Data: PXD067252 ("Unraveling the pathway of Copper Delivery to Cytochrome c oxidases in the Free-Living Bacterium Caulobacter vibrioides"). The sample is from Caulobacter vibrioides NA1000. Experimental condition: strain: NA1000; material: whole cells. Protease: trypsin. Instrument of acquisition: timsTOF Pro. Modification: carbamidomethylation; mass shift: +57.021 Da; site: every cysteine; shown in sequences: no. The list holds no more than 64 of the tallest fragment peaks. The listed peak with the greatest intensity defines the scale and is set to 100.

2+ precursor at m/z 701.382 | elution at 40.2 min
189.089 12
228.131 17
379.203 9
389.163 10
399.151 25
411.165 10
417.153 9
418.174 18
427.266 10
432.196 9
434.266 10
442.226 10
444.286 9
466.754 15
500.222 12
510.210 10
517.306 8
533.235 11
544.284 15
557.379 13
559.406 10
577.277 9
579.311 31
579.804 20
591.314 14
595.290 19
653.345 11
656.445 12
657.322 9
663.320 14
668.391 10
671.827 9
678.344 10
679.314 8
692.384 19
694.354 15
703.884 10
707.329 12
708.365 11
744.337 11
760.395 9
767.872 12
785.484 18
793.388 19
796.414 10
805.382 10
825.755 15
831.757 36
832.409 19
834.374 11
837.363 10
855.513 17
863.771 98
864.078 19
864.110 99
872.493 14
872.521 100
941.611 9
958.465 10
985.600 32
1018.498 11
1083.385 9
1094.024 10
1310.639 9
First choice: ADTEISEVLVLGR - 0.99
Chemical formula: C60H104N16O22
Calculated mass: 1400.7511 Da
Explained intensity: 22%
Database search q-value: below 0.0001
From protein: TonB-dependent receptor (CCNA_00138, A0A0H3C625)
Residues: 42-54
Taxon: Caulobacter vibrioides
Residues the ladder does not order: A1-E4, V10-R13
Assignments: y4 = 444.286; y5 = 557.379; y6 = 656.445; y7 = 785.484; y8 = 872.521; y9 = 985.600; b9 = 958.465; y4-NH3 = 427.266; b4-H2O = 399.151; precursor-H2O(2+) = 692.384